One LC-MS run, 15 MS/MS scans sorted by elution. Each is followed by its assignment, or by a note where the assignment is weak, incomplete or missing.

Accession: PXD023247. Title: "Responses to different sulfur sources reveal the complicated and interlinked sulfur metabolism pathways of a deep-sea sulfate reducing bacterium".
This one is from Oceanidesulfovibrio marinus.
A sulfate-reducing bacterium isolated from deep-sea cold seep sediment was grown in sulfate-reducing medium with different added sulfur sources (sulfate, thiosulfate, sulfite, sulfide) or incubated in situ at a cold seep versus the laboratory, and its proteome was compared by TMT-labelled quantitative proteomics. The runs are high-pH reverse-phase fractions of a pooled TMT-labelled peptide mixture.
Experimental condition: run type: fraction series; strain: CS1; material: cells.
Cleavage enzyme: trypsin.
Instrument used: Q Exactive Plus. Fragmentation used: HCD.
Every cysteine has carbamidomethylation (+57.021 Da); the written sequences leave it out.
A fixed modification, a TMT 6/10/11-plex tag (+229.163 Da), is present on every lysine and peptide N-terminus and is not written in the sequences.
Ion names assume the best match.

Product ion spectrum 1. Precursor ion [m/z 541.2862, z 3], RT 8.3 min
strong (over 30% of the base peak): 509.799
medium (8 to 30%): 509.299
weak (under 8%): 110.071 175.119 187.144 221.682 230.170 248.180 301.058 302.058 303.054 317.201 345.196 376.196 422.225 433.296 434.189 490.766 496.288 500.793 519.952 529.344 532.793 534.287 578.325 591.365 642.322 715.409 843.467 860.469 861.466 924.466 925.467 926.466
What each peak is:
- y1 +R, 175.119
- y4 +QIL, 529.344
- y6 +AD, 715.409
- y7 +Q, 843.467
- y8++ +H, 490.766
- b3 +QM[Oxidation]H, 642.322
- b3-CH4SO, 578.325
- p-CH4SO+++, 519.952
- imm H, 110.071
- intact tag, 230.170
Best match: QM[Oxidation]HHQADQILR (highly likely, 90%)
Elemental formula: C65[13C]4H113N22[15N]O20S

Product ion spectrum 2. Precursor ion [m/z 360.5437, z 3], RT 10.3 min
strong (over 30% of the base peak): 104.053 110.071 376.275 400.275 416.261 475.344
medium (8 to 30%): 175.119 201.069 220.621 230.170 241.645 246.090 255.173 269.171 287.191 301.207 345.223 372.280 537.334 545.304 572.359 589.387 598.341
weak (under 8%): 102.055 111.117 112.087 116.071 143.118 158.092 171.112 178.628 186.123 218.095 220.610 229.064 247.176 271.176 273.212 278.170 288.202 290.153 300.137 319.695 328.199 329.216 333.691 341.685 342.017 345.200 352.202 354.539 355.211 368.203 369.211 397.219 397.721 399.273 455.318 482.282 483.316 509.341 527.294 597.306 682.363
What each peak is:
- y1 +R, 175.119
- y2 +I, 288.202
- y3 +G, 345.223
- y4 +H, 482.282
- y4++, 241.645
- y5 +D, 597.306
- y7++ +PV, 397.219
- b1 +G, 287.191
- b3 +PV, 483.316
- b4 +D, 598.341
- b5++ +H, 368.203
- y1-NH3, 158.092
- y2-NH3, 271.176
- y3-NH3, 328.199
- y5-H2O++, 290.153
- a3, 455.318
- p-H2O+++, 354.539
- imm H, 110.071
- imm R-NH3, 112.087
- intact tag, 230.170
Best match: GPVDHGIR (almost certain, 99%)
Elemental formula: C44[13C]4H79N14[15N]O13
Another precursor seems to contribute: AVHEAGLR, 3+, precursor 361.22. Ions: b2 400.275, y4 416.261, b3 537.334, y5 545.304, y6 682.363

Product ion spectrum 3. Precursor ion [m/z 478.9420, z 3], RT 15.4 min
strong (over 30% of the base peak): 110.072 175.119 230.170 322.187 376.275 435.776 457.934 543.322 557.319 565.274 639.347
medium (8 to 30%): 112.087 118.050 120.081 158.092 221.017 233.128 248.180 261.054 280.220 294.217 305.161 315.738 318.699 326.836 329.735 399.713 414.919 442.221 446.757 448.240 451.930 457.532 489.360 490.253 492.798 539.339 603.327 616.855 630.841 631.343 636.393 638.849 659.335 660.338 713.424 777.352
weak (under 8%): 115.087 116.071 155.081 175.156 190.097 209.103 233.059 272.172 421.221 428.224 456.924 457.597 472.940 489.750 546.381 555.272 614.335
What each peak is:
- y1 +R, 175.119
- y2 +F, 322.187
- y4 +NE, 565.274
- y6 +PD, 777.352
- b1++ +K, 294.217
- b2++ +A, 329.735
- b4++ +PD, 435.776
- b5++ +N, 492.798
- b6++ +E, 557.319
- y1-NH3, 158.092
- y2-NH3, 305.161
- p-H2O+++, 472.940
- imm R-NH3, 112.087
- imm F, 120.081
- intact tag, 230.170
Best match: KAPDNEFR (almost certain, 99%)
Elemental formula: C58[13C]8H105N15[15N]2O18

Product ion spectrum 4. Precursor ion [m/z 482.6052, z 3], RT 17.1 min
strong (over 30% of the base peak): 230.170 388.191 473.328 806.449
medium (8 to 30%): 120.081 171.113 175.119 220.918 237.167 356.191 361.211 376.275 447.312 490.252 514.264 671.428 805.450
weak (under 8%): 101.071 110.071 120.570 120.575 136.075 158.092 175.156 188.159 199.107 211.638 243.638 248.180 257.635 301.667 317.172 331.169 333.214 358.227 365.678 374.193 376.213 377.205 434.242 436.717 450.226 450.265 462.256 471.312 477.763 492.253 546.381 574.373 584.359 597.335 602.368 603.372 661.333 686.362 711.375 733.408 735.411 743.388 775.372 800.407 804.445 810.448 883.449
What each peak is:
- y1 +K, 376.275
- y2 +P, 473.328
- y2++, 237.167
- y3 +T, 574.373
- y4 +P, 671.428
- b1 +M[Oxidation], 377.205
- b2 +H, 514.264
- b2++, 257.635
- b3 +F, 661.333
- b3++, 331.169
- b4 +N, 775.372
- b4++, 388.191
- b5++ +P, 436.717
- b2-CH4SO, 450.265
- b3-CH4SO, 597.335
- b4-CH4SO, 711.375
- internal PT-CO, 171.113
- internal PT, 199.107
- imm H, 110.071
- imm F, 120.081
- intact tag, 230.170
Best match: M[Oxidation]HFNPTPK (almost certain, 99%)
Elemental formula: C60[13C]8H106N14[15N]2O16S
Another precursor seems to contribute: VDQGGGGTVAK, 3+, precursor 482.95. Ions: y2 447.312, y3 546.381, b5 686.362, b6 743.388, b7 800.407

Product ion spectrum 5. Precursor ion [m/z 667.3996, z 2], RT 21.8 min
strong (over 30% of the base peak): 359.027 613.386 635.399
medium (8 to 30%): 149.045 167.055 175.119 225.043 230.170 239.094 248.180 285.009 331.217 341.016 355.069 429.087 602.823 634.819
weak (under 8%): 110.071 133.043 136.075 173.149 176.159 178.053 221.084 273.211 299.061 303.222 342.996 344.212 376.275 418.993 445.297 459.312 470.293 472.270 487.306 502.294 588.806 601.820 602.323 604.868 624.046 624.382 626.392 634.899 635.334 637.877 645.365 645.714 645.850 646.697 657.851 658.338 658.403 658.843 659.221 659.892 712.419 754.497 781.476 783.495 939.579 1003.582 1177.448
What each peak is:
- y1 +K, 376.275
- y7, 1003.582
- y7++, 502.294
- b1 +T, 331.217
- b5, 712.419
- y2-CH4SO, 459.312
- y7-CH4SO, 939.579
- y7-CH4SO++, 470.293
- a1, 303.222
- p-CH4SO++, 635.399
- intact tag, 230.170
Best match: TPQGVVM[Oxidation]K (about even, 55%)

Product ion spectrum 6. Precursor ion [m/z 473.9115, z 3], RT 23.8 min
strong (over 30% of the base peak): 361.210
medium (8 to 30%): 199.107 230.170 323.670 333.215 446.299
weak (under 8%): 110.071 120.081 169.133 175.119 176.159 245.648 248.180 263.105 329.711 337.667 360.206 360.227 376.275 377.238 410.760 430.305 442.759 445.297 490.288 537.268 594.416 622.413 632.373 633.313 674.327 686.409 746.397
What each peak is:
- y1 +R, 175.119
- y5, 633.313
- y6 +L, 746.397
- b1 +F, 377.238
- b2 +C, 537.268
- b3 +H, 674.327
- b3++, 337.667
- imm H, 110.071
- imm F, 120.081
- intact tag, 230.170
Best match: FCHLCGQLR (highly likely, 90%)
Elemental formula: C58[13C]4H99N18[15N]O15S2

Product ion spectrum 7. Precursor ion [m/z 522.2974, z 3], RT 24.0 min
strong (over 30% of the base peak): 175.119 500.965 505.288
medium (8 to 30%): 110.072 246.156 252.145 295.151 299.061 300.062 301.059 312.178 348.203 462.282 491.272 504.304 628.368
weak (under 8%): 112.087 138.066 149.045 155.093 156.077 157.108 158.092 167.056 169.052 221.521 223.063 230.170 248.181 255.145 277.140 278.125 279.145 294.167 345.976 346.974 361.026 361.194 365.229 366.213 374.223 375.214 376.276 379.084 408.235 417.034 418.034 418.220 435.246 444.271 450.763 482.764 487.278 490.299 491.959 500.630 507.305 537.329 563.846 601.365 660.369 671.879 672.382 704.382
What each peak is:
- y1 +R, 175.119
- y2 +A, 246.156
- y5 +LLE, 601.365
- y7++ +KD, 537.329
- b4++, 482.764
- b7++ +LLE, 660.369
- y1-H2O, 157.108
- y1-NH3, 158.092
- p-CH4SO+++, 500.965
- imm R-NH3, 112.087
- intact tag, 230.170
Best match: M[Oxidation]DKDLLEAR (highly likely, 95%)
Elemental formula: C61[13C]8H119N15[15N]2O21S

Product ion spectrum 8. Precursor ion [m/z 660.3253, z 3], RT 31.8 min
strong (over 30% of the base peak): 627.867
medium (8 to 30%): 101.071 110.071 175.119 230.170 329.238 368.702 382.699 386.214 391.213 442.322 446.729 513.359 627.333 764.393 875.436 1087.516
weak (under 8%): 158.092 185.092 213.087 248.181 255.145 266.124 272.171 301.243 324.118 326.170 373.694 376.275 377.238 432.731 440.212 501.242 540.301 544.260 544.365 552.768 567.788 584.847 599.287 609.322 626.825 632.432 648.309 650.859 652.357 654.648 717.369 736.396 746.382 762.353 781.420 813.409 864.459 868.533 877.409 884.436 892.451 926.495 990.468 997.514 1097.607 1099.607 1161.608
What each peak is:
- y1 +R, 175.119
- y2 +P, 272.171
- y3 +N, 386.214
- y4 +D, 501.242
- y5 +F, 648.309
- y6 +N, 762.353
- y7 +L, 875.436
- y8 +D, 990.468
- y9 +P, 1087.516
- y9++, 544.260
- b1 +F, 377.238
- b2 +Y, 540.301
- b3 +S, 627.333
- b4 +H, 764.393
- b4++, 382.699
- b5 +Q, 892.451
- b5++, 446.729
- b7++ +PD, 552.768
- y1-NH3, 158.092
- y2-NH3, 255.145
- y10-H2O++, 599.287
- b4-H2O, 746.382
- b4-H2O++, 373.694
- a4, 736.396
- a5, 864.459
- p-NH3+++, 654.648
- internal PD-CO, 185.092
- internal PD, 213.087
- internal HQ, 266.124
- internal PDL, 326.170
- internal PDLN, 440.212
- imm Q, 101.071
- imm H, 110.071
- intact tag, 230.170
Best match: FYSHQPDLNFDNPR (almost certain, 99%)
Elemental formula: C87[13C]4H128N23[15N]O26

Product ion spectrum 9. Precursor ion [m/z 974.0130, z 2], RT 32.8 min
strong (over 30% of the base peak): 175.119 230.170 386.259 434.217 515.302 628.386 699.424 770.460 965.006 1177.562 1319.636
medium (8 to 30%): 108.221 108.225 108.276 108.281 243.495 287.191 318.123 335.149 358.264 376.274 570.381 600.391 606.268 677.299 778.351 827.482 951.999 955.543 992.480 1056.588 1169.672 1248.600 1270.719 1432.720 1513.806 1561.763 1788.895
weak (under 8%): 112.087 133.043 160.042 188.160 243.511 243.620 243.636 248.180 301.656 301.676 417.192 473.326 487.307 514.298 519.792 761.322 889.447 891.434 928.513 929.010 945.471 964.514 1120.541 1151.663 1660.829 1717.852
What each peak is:
- y1 +R, 175.119
- y2 +C, 335.149
- y3 +V, 434.217
- y5 +GD, 606.268
- y6 +A, 677.299
- y7 +T, 778.351
- y8 +I, 891.434
- y9 +T, 992.480
- y10 +Q, 1120.541
- y11 +G, 1177.562
- y12 +A, 1248.600
- y13 +A, 1319.636
- y14 +I, 1432.720
- y15 +E, 1561.763
- y16 +V, 1660.829
- b1 +G, 287.191
- b2 +V, 386.259
- b3 +E, 515.302
- b4 +I, 628.386
- b5 +A, 699.424
- b6 +A, 770.460
- b7 +G, 827.482
- b8 +Q, 955.543
- b9 +T, 1056.588
- b10 +I, 1169.672
- b11 +T, 1270.719
- b14 +AGD, 1513.806
- y2-NH3, 318.123
- y3-NH3, 417.192
- y7-NH3, 761.322
- b10-H2O, 1151.663
- a2, 358.264
- a3, 487.307
- a4, 600.391
- p-H2O++, 965.006
- imm R-NH3, 112.087
- imm C(cam), 133.043
- intact tag, 230.170
Best match: GVEIAAGQTITAGDVCR (almost certain, 99%)
Elemental formula: C78[13C]4H140N23[15N]O28S

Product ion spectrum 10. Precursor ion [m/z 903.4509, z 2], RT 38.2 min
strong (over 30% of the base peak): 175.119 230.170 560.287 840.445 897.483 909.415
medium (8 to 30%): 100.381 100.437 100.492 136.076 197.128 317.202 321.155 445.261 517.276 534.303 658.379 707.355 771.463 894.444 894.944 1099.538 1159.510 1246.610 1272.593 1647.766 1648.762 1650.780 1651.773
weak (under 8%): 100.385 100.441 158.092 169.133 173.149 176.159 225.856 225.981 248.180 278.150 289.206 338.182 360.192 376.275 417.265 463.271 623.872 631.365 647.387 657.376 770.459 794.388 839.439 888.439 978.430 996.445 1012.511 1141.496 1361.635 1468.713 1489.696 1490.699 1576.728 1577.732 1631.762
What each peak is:
- y1 +R, 175.119
- y2 +Y, 338.182
- y4 +PV, 534.303
- y5 +L, 647.387
- y7 +SY, 897.483
- y8 +D, 1012.511
- y9 +S, 1099.538
- y10 +F, 1246.610
- y11 +D, 1361.635
- y12 +Q, 1489.696
- b1 +S, 317.202
- b2 +Q, 445.261
- b3 +D, 560.287
- b4 +F, 707.355
- b5 +S, 794.388
- b6 +D, 909.415
- b7 +S, 996.445
- b8 +Y, 1159.510
- b9 +L, 1272.593
- b11 +PV, 1468.713
- y1-NH3, 158.092
- y2-NH3, 321.155
- y4-NH3, 517.276
- b7-H2O, 978.430
- b8-H2O, 1141.496
- a1, 289.206
- a2, 417.265
- p-H2O++, 894.444
- internal PV-CO, 169.133
- internal PV, 197.128
- internal PVY, 360.192
- imm Y, 136.076
- intact tag, 230.170
- p-H2O++ iso1, 894.944
- y12 iso1, 1490.699
Best match: SQDFSDSYLPVYR (almost certain, 99%)
Elemental formula: C79[13C]4H121N18[15N]O26

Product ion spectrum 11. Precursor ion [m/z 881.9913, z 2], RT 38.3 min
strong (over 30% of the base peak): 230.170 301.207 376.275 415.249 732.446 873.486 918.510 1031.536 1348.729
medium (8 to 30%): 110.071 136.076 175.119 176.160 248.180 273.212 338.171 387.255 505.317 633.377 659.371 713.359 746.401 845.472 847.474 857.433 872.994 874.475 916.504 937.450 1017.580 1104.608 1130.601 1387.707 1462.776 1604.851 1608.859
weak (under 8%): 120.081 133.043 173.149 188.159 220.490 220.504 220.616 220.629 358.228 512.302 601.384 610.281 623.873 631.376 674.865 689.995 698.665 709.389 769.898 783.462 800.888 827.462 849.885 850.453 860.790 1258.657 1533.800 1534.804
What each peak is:
- y1 +K, 376.275
- y2 +E, 505.317
- y3 +Q, 633.377
- y4 +V, 732.446
- y5 +D, 847.474
- y6 +A, 918.510
- y7 +V, 1017.580
- y8 +S, 1104.608
- y10 +PF, 1348.729
- y10++, 674.865
- y11 +N, 1462.776
- b1 +A, 301.207
- b2 +N, 415.249
- b3 +P, 512.302
- b4 +F, 659.371
- b5 +S, 746.401
- b6 +V, 845.472
- b7 +A, 916.504
- b8 +D, 1031.536
- b9 +V, 1130.601
- b10 +Q, 1258.657
- b11 +E, 1387.707
- b6-H2O, 827.462
- a1, 273.212
- a2, 387.255
- a4, 631.376
- p-H2O++, 872.994
- p-NH3++, 873.486
- imm F, 120.081
- intact tag, 230.170
Best match: ANPFSVADVQEK (almost certain, 99%)
Elemental formula: C73[13C]8H129N17[15N]2O24

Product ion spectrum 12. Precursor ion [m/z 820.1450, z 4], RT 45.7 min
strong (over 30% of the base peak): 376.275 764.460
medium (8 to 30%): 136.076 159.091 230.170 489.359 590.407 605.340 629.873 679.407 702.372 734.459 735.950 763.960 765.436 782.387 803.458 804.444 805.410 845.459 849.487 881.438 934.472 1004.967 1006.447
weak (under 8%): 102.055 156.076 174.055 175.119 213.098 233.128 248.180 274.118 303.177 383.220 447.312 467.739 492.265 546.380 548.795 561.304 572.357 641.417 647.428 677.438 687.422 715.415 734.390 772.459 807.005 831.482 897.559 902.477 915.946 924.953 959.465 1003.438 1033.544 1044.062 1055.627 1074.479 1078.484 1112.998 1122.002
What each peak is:
- y1 +K, 376.275
- y2 +L, 489.359
- y3 +T, 590.407
- y4 +S, 677.438
- y5 +G, 734.459
- y6 +D, 849.487
- b2 +FD, 492.265
- b4 +IE, 734.390
- b6 +AE, 934.472
- b7 +V, 1033.544
- b10++ +VDR, 702.372
- b11++ +C, 782.387
- b13++ +PT, 881.438
- b14++ +S, 924.953
- b15++ +C, 1004.967
- b16++ +M[Oxidation], 1078.484
- b17++ +S, 1122.002
- y6-H2O, 831.482
- b14-H2O++, 915.946
- b17-H2O++, 1112.998
- imm E, 102.055
- imm W, 159.091
- intact tag, 230.170
Best match: FDIEAEVVDRCPTSCM[Oxidation]SWDGSTLK (almost certain, 99%)
Elemental formula: C134[13C]8H223N33[15N]2O47S3

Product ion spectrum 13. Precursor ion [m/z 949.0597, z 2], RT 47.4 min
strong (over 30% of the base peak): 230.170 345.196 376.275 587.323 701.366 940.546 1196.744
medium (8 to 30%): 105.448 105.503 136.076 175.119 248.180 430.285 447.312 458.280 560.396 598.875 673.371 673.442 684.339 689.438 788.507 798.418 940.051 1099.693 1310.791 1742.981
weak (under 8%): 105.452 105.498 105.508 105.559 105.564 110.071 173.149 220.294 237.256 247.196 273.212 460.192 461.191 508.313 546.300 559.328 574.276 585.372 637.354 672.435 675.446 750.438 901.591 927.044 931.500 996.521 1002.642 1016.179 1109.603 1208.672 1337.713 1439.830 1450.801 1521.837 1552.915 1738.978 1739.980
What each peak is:
- y1 +K, 376.275
- y2 +A, 447.312
- y3 +L, 560.396
- y4 +E, 689.438
- y5 +V, 788.507
- y6 +L, 901.591
- y7 +T, 1002.642
- y8 +P, 1099.693
- y9 +P, 1196.744
- y9++, 598.875
- y10 +N, 1310.791
- y11 +E, 1439.830
- y12 +I, 1552.915
- b1 +D, 345.196
- b2 +I, 458.280
- b3 +E, 587.323
- b4 +N, 701.366
- b5 +P, 798.418
- b7 +PT, 996.521
- b8 +L, 1109.603
- b9 +V, 1208.672
- b10 +E, 1337.713
- b11 +L, 1450.801
- b12 +A, 1521.837
- b4-NH3, 684.339
- a2, 430.285
- a3, 559.328
- a4, 673.371
- p-H2O++, 940.051
- p-NH3++, 940.546
- internal PPTLV, 508.313
- internal PPTLVE, 637.354
- intact tag, 230.170
Best match: DIENPPTLVELAK (almost certain, 99%)
Elemental formula: C80[13C]8H147N17[15N]2O26

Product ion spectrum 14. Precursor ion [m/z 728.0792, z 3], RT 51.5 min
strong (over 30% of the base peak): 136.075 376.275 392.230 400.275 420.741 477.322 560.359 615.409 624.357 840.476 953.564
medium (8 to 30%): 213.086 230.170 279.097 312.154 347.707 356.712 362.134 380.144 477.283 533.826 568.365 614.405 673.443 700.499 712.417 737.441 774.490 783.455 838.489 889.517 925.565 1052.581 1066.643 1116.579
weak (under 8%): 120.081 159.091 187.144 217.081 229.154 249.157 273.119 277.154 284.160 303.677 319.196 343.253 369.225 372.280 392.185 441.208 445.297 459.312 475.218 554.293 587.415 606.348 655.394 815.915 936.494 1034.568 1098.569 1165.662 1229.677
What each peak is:
- y1 +K, 376.275
- y2 +T, 477.322
- y3 +M[Oxidation], 624.357
- y4 +L, 737.441
- y4++, 369.225
- y5 +T, 838.489
- y7 +YD, 1116.579
- b2 +GI, 400.275
- b4 +PA, 568.365
- b5 +S, 655.394
- b6 +G, 712.417
- b7 +A, 783.455
- b8 +G, 840.476
- b9 +L, 953.564
- b10 +I, 1066.643
- y2-H2O, 459.312
- y3-CH4SO, 560.359
- y3-H2O, 606.348
- y3-H2O++, 303.677
- y4-CH4SO, 673.443
- y5-CH4SO, 774.490
- y6-CH4SO, 889.517
- y6-NH3, 936.494
- y7-CH4SO, 1052.581
- y7-H2O, 1098.569
- y8-CH4SO, 1165.662
- a2, 372.280
- a9, 925.565
- internal DT, 217.081
- internal IY-CO, 249.157
- internal SGAG, 273.119
- internal IY, 277.154
- internal YD, 279.097
- internal YDT-H2O, 362.134
- internal YDT, 380.144
- internal PASGAG, 441.208
- imm Y, 136.075
- intact tag, 230.170
Best match: GIPASGAGLIYDTLM[Oxidation]TK (almost certain, 99%)
Elemental formula: C92[13C]8H166N20[15N]2O29S

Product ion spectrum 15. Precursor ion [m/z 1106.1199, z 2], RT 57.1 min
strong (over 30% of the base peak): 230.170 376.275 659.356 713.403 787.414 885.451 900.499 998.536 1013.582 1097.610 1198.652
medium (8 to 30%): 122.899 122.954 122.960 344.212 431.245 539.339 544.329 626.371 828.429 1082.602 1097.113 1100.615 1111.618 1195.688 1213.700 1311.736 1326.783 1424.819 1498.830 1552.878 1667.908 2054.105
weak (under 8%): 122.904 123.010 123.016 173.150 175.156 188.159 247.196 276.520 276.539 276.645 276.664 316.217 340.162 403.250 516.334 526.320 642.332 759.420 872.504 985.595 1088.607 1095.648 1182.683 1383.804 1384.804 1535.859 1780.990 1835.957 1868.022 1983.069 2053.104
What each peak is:
- y1 +K, 376.275
- y2 +Y, 539.339
- y3 +S, 626.371
- y4 +S, 713.403
- y5 +D, 828.429
- y6 +G, 885.451
- y7 +L, 998.536
- y8 +I, 1111.618
- y9 +S, 1198.652
- y10 +L, 1311.736
- y11 +I, 1424.819
- y12 +Q, 1552.878
- y13 +D, 1667.908
- y14 +I, 1780.990
- y15 +S, 1868.022
- b1 +N, 344.212
- b2 +S, 431.245
- b3 +I, 544.329
- b4 +D, 659.356
- b5 +Q, 787.414
- b6 +I, 900.499
- b7 +L, 1013.582
- b8 +S, 1100.615
- b9 +I, 1213.700
- b10 +L, 1326.783
- b11 +G, 1383.804
- b12 +D, 1498.830
- b15 +SSY, 1835.957
- y12-NH3, 1535.859
- b3-H2O, 526.320
- b4-NH3, 642.332
- b8-H2O, 1082.602
- b9-H2O, 1195.688
- a1, 316.217
- a2, 403.250
- a3, 516.334
- a5, 759.420
- a6, 872.504
- p-H2O++, 1097.113
- p-NH3++, 1097.610
- intact tag, 230.170
- b11 iso1, 1384.804
Best match: NSIDQILSILGDSSYK (almost certain, 99%)
Elemental formula: C92[13C]8H165N21[15N]2O32